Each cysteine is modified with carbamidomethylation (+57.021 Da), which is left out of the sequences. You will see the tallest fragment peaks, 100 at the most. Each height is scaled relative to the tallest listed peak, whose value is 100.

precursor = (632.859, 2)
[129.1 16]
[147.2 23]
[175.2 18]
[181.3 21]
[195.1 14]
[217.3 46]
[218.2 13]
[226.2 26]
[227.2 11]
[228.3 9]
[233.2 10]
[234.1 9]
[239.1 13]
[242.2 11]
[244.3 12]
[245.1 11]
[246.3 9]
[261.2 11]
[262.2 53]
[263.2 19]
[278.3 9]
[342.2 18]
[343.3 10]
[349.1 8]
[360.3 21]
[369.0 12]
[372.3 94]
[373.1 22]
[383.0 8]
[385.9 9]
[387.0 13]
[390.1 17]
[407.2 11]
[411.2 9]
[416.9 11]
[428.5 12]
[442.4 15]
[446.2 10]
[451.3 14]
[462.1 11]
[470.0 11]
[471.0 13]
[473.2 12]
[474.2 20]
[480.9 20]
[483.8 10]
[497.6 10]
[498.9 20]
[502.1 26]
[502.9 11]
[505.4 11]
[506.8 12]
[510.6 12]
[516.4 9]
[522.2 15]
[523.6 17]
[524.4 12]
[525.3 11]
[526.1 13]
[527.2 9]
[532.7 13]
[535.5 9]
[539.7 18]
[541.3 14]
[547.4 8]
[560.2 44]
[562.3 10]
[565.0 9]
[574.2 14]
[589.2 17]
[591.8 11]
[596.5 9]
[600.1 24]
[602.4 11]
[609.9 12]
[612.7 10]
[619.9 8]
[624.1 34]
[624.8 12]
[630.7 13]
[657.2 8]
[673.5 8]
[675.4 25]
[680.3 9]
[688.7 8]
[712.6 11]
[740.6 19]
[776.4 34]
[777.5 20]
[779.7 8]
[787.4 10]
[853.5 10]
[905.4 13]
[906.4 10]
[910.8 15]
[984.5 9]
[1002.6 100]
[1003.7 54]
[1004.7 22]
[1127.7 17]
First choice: RGEVVAQIGHAK, fairly high, 90%
Elemental formula: C54H93N19O16; Theoretical neutral mass: 1263.7048 Da; Matched intensity: 9%; From protein: Phospho-2-dehydro-3-deoxyheptonate aldolase/chorismate mutase (DR_1001, Q9RVM6); Stretches of unproven order: R1-V4, A6-I8, G9-A11
Fragment annotation: y1+ at 147.2; b4+ at 442.4; b5+ at 541.3; b8+ at 853.5; b11++ at 560.2; a1+ or y1-H2O+ at 129.1; prec-H2O++ at 624.1

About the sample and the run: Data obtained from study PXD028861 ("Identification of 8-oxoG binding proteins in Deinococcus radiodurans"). Origin (species): Deinococcus radiodurans R1 = ATCC 13939 = DSM 20539. Recorded for this sample: strain: R1 (ATCC 13939); material: whole-cell lysate; genotype: wild type; treatment: 8-oxoG-modified RNA bait; medium: TGY; time: harvested at OD600 0.8; extract: RNA affinity pull-down eluate. Protein cleavage by trypsin. The fragmentation method was HCD. Fragments were measured at unit resolution, so match them within 0.5 m/z.